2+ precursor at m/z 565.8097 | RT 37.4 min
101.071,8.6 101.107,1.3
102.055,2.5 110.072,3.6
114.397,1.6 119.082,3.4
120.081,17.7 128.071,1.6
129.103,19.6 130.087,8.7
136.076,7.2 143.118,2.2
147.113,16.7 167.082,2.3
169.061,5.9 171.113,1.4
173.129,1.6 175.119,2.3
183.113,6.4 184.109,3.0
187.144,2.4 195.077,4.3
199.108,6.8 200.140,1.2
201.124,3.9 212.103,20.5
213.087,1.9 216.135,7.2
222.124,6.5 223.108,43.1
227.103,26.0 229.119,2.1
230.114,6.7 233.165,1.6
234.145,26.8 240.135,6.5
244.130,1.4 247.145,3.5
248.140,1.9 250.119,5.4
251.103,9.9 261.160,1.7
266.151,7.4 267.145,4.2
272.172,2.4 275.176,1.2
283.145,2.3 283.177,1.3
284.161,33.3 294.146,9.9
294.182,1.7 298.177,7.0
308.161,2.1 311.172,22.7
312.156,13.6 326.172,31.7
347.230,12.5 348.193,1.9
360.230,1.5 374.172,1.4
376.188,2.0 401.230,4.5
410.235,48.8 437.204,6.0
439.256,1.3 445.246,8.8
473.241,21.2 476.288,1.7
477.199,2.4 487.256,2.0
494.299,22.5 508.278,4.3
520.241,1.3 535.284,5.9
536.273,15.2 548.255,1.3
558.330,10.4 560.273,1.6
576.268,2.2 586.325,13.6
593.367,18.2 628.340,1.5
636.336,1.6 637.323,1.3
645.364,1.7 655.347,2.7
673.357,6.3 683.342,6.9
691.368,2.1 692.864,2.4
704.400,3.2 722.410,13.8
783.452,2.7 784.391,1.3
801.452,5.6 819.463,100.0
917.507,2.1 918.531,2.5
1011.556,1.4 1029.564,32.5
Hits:
1) TQ(-nh3)VPEVFLSK: more likely than not, 70%
Measured neutral mass: 1129.605 Da
What each peak is: [(101.11, "immonium K"), (102.06, "immonium E"), (120.08, "immonium F"), (129.10, "y1-H2O"), (130.09, "y1-NH3"), (147.11, "y1"), (173.13, "int. LS-CO"), (183.11, "int. LS-H2O"), (195.08, "b2-H2O"), (199.11, "int. PE-CO"), (201.12, "int. LS"), (213.09, "b2"), (216.14, "y2-H2O"), (227.10, "int. PE"), (229.12, "int. EV"), (233.17, "int. FL-CO"), (234.15, "y2"), (247.15, "int. VF"), (261.16, "int. FL"), (284.16, "a3"), (294.15, "b3-H2O"), (308.16, "int. Q(-nh3)VP"), (312.16, "b3"), (326.17, "int. VPE"), (347.23, "y3"), (348.19, "int. FLS"), (360.23, "int. VFL"), (376.19, "int. EVF"), (401.23, "y7-H2O²⁺"), (410.24, "y7²⁺"), (437.20, "int. Q(-nh3)VPE"), (473.24, "int. PEVF"), (476.29, "y4-H2O"), (494.30, "y4"), (520.24, "b5-H2O"), (586.33, "int. PEVFL"), (593.37, "y5"), (637.32, "b6"), (673.36, "int. PEVFLS"), (704.40, "y6-H2O"), (722.41, "y6"), (784.39, "b7"), (801.45, "y7-H2O"), (819.46, "y7"), (918.53, "y8"), (1011.56, "y9-H2O"), (1029.56, "y9")]

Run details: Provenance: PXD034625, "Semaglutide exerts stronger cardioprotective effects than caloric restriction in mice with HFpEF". Sample organism: Mus musculus. Sample conditions: material: blood plasma. Cleavage enzyme: trypsin. Fragmentation was done with HCD.